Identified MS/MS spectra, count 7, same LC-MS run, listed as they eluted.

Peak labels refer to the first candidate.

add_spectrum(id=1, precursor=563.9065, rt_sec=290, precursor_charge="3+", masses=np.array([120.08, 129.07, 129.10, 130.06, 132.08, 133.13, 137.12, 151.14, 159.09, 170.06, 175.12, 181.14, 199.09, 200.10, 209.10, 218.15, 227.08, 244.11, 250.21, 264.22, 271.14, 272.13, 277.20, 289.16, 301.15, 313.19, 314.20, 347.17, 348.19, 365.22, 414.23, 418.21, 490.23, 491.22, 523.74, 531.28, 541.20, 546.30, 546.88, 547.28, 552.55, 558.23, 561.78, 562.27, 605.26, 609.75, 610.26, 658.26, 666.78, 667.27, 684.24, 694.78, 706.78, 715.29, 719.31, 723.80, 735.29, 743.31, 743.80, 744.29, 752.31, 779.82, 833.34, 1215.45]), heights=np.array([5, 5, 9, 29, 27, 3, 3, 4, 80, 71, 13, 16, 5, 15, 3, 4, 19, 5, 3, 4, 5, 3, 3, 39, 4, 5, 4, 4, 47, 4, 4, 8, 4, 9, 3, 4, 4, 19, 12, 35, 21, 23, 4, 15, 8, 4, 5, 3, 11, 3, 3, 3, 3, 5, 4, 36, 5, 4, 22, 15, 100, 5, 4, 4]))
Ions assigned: 175.12: y1, 289.16: y2, 491.22: y4, 605.26: y5, 719.31: y6, 833.34: y7, 609.75: y10²⁺, 666.78: y11²⁺, 723.80: y12²⁺, 752.31: y13²⁺, 244.11: b2, 272.13: y2-NH3, 658.26: y11-NH3²⁺, 715.29: y12-NH3²⁺, 743.31: y13-H2O²⁺, 743.80: y13-NH3²⁺, 558.23: precursor-NH3³⁺, 159.09: Imm-W
Candidate peptides:
1. WGNNNRDNNNSN[+0.9840]NR: fairly confident, 95%

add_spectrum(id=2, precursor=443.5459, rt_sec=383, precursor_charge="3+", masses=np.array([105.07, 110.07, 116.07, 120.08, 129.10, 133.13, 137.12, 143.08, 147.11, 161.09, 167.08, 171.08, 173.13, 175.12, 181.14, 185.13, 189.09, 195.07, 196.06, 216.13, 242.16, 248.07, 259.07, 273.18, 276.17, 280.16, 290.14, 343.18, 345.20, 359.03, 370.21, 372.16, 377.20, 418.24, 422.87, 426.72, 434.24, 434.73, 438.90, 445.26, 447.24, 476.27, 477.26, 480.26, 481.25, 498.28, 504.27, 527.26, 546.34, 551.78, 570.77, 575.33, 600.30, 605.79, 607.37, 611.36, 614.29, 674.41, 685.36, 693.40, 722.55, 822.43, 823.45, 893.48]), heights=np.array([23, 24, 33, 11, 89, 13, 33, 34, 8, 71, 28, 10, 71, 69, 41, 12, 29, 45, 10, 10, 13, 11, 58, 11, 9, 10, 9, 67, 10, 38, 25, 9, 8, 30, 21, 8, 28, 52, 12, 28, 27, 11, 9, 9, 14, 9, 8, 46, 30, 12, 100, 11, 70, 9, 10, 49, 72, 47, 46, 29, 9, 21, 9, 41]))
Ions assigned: 175.12: y1, 290.14: y2, 418.24: y3, 546.34: y4, 693.40: y5, 893.48: y7, 447.24: y7²⁺, 527.26: y8²⁺, 570.77: y9²⁺, 614.29: y10²⁺, 189.09: b2, 171.08: b2-H2O, 161.09: a2, 120.08: Imm-F
Candidate peptides:
1. TSSC[+57.0215]AEFKKDR: confident, 99%

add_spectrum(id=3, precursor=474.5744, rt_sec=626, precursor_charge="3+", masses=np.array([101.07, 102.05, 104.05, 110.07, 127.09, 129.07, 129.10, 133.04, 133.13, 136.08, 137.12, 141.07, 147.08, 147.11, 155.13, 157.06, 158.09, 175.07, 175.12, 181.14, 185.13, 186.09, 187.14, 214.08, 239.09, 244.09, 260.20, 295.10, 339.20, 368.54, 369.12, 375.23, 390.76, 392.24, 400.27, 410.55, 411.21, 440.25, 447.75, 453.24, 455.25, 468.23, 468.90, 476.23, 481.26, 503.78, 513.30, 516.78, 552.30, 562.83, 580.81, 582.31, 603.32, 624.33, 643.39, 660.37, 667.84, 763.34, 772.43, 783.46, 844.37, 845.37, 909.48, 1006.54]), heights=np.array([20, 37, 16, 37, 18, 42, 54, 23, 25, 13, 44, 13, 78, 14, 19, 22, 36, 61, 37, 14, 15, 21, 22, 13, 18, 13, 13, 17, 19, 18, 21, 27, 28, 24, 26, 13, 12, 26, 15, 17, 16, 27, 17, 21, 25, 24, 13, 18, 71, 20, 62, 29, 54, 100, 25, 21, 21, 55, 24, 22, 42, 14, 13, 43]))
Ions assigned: 175.12: y1, 400.27: y3, 643.39: y6, 772.43: y7, 909.48: y8, 455.25: y8²⁺, 1006.54: y9, 503.78: y9²⁺, 552.30: y10²⁺, 580.81: y11²⁺, 624.33: y12²⁺, 667.84: y13²⁺, 175.07: b2, 158.09: y1-NH3, 157.06: b2-H2O, 244.09: b3-H2O, 147.08: a2, 468.90: precursor-NH3³⁺, 102.05: Imm-E, 110.07: Imm-H
Candidate peptides:
1. SSSGPPHETAAPKR: confident, 99%

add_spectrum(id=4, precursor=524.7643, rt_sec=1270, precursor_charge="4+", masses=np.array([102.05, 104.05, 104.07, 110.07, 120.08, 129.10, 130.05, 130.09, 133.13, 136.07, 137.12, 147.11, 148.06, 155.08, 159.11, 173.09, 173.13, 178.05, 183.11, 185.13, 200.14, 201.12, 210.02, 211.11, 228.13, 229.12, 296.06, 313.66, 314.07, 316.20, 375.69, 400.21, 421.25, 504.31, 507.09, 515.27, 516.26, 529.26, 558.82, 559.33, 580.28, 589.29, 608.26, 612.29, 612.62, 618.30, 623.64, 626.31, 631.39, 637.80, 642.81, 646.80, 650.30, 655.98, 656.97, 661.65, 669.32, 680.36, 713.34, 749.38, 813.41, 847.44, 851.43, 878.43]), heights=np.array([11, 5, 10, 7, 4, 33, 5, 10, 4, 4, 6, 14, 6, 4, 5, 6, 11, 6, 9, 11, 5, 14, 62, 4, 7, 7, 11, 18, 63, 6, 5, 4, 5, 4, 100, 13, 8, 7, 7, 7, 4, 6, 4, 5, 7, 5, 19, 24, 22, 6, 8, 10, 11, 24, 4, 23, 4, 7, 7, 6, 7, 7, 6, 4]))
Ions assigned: 147.11: y1, 504.31: y5, 847.44: y8, 558.82: y10²⁺, 680.36: y12²⁺, 813.41: y14²⁺, 623.64: y16³⁺, 661.65: y17³⁺, 228.13: b2, 129.10: y1-H2O, 130.09: y1-NH3, 211.11: b2-NH3, 200.14: a2, 102.05: Imm-E, 110.07: Imm-H
Candidate peptides:
1. LNNEEHNELREVDGTAKK: fairly confident, 90%

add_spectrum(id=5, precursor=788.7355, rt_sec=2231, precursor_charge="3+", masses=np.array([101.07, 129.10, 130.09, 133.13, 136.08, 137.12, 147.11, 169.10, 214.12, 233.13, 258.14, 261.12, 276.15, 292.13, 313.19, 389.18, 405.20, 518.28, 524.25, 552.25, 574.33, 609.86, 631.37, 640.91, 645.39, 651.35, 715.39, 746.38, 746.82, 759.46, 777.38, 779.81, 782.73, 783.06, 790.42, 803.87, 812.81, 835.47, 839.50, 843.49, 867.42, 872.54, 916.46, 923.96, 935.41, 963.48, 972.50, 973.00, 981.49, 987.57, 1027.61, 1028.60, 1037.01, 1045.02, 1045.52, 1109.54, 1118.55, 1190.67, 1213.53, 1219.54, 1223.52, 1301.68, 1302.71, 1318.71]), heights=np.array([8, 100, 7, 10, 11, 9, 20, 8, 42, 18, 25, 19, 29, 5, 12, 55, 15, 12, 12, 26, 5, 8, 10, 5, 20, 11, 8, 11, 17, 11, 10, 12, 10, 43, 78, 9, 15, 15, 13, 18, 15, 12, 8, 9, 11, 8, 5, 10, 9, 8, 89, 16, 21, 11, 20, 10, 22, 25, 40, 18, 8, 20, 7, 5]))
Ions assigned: 147.11: y1, 276.15: y2, 405.20: y3, 518.28: y4, 631.37: y5, 759.46: y6, 872.54: y7, 987.57: y8, 1301.68: y11, 651.35: y11²⁺, 715.39: y12²⁺, 972.50: y16²⁺, 1037.01: y17²⁺, 1118.55: y18²⁺, 935.41: b7, 867.42: b14²⁺, 923.96: b15²⁺, 1045.02: b17²⁺, 1109.54: b18²⁺, 129.10: y1-H2O, 130.09: y1-NH3, 258.14: y2-H2O, 552.25: b9-NH3²⁺, 782.73: precursor-H2O³⁺, 783.06: precursor-NH3³⁺, 101.07: Imm-Q, 136.08: Imm-Y, 973.00: y16²⁺ iso1, 1045.52: b17²⁺ iso1
Candidate peptides:
1. KYEQEQEKGQEDLKIIEEK: confident, 99%

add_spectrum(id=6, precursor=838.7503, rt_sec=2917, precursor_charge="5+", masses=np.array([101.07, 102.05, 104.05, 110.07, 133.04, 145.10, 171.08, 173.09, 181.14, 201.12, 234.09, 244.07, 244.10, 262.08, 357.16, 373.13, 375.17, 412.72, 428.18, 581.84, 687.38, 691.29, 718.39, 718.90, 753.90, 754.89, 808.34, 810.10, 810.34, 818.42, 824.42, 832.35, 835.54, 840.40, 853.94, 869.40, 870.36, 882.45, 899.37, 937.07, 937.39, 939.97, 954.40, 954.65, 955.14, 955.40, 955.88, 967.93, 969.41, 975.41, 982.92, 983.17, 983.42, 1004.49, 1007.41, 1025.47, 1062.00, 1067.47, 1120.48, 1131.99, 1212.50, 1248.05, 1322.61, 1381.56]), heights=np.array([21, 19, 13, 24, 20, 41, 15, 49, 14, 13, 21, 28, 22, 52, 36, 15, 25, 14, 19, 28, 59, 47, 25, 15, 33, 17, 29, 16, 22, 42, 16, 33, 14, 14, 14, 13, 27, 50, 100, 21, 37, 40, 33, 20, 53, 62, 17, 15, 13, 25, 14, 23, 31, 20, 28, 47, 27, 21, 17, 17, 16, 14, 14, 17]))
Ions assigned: 687.38: y6, 412.72: y7²⁺, 1067.47: y18²⁺, 1131.99: y19²⁺, 808.34: y20³⁺, 870.36: y22³⁺, 899.37: y23³⁺, 937.07: y24³⁺, 975.41: y25³⁺, 262.08: b2, 375.17: b3, 954.40: b8, 1381.56: b12, 691.29: b12²⁺, 357.16: b3-H2O, 1120.48: b10-H2O, 955.40: b17-H2O²⁺, 955.88: b17-NH3²⁺, 133.04: a1, 234.09: a2, 201.12: int. IS, 428.18: int. PSQD, 101.07: Imm-Q, 102.05: Imm-E, 104.05: Imm-M, 110.07: Imm-H
Candidate peptides:
1. C[+57.0215]TLPEHESPSQDISDAC[+57.0215]EAESTERC[+57.0215]EMSEHPSQTVR: fairly confident, 90%

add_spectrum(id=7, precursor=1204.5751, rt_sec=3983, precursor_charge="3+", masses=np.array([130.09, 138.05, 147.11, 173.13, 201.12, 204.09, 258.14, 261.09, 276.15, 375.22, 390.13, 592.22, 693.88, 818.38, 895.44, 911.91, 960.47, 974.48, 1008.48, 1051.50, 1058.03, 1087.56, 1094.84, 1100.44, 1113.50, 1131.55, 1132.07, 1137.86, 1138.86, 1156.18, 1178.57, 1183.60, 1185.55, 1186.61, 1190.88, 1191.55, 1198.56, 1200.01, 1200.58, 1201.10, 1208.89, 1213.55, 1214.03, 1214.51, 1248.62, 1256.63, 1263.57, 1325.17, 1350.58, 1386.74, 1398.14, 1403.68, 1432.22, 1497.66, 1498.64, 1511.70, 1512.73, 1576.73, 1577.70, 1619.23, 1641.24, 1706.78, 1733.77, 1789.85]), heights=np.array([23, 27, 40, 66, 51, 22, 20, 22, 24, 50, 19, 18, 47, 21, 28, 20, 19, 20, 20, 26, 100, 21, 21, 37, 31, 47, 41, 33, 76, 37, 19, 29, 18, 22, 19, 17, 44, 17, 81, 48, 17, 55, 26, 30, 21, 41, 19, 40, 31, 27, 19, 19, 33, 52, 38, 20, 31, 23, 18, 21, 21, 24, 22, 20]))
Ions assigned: 147.11: y1, 276.15: y2, 375.22: y3, 818.38: y8, 974.48: y9, 1087.56: y10, 1186.61: y11, 1386.74: y13, 693.88: y13²⁺, 1789.85: y18, 895.44: y18²⁺, 1058.03: y21²⁺, 1131.55: y22²⁺, 1256.63: y24²⁺, 1325.17: y25²⁺, 1511.70: y29²⁺, 1137.86: y32³⁺, 201.12: b2, 1100.44: b10, 1213.55: b11, 1350.58: b12, 1497.66: b13, 911.91: b16²⁺, 1113.50: b21²⁺, 1619.23: b31²⁺, 130.09: y1-NH3, 258.14: y2-H2O, 1576.73: b14-H2O, 173.13: a2, 1198.56: precursor-H2O³⁺, 261.09: int. ME, 390.13: int. MEE
Candidate peptides:
1. SIMEEC[+57.0215]GGVHIHFPVEGSGSDTVVIRGPSSDVEK: fairly confident, 90%

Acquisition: Sample from Homo sapiens. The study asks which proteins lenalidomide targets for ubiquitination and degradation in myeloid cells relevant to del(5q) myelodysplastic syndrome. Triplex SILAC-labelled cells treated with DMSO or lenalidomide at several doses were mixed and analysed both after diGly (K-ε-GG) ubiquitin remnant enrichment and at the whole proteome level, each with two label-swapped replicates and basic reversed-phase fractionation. Conditions of this sample: extract: whole proteome; method: triplex SILAC (light/medium/heavy), basic reversed-phase fractionation, Q Exactive; silac mix: light lenalidomide 1 uM, medium lenalidomide 10 uM, heavy DMSO; fraction: 07. Proteins were digested with trypsin. The fragmentation method was HCD.